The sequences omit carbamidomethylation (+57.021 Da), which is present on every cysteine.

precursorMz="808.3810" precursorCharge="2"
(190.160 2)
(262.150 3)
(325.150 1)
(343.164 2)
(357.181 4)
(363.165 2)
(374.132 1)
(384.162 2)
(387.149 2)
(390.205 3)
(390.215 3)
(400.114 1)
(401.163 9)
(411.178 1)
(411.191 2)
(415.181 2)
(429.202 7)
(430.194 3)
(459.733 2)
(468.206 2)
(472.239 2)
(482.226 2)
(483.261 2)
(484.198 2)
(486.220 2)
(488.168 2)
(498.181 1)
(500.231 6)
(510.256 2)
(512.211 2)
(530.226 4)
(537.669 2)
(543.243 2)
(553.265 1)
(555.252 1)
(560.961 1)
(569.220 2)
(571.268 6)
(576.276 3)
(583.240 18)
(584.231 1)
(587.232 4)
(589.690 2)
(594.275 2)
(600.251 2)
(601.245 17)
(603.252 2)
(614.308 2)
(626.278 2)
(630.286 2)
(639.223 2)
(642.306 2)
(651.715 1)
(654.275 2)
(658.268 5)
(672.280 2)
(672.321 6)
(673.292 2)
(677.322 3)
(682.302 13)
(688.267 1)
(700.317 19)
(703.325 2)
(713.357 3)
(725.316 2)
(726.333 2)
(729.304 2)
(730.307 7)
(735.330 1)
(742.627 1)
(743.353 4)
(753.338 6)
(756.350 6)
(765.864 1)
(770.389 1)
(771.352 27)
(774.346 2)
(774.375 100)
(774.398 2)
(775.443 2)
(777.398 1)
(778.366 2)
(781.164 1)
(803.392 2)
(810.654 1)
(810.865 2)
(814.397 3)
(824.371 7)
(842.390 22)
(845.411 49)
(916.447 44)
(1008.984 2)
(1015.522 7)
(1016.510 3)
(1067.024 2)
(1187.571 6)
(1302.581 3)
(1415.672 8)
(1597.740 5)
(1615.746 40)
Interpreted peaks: 262.150 (y(2)), 390.205 (y(3)), 576.276 (y(5)), 677.322 (y(6)), 774.375 (y(7)), 845.411 (y(8)), 916.447 (y(9)), 1015.522 (y(10)), 1187.571 (y(12)), 1302.581 (y(13)), 1415.672 (y(14)), 429.202 (b(4)), 486.220 (b(5)), 601.245 (b(6)), 700.317 (b(7)), 771.352 (b(8)), 842.390 (b(9)), 411.191 (b(4)-18), 468.206 (b(5)-18), 583.240 (b(6)-18), 682.302 (b(7)-18), 753.338 (b(8)-18), 824.371 (b(9)-18), 672.321 (a(7)), 743.353 (a(8)), 814.397 (a(9)), 1615.746 (prec), 343.164 (int. GDVA), 387.149 (int. DGDV), 415.181 (int. ELDG)
Potential peptides:
* AELDGDVAAPTGEQSR: confident
Chemical formula: C65H106N20O28 | Mass error: -0.7 ppm | Intensity explained: 73% | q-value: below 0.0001 | Observed mass: 1614.747 Da | Residues whose order the peaks leave open: A1-E2, G12-E13, S15-R16

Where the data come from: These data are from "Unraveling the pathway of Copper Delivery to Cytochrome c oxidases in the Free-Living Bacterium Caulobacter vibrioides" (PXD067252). The sample material stems from Caulobacter vibrioides NA1000. The peptides result from digestion with trypsin. Spectra were acquired on timsTOF Pro.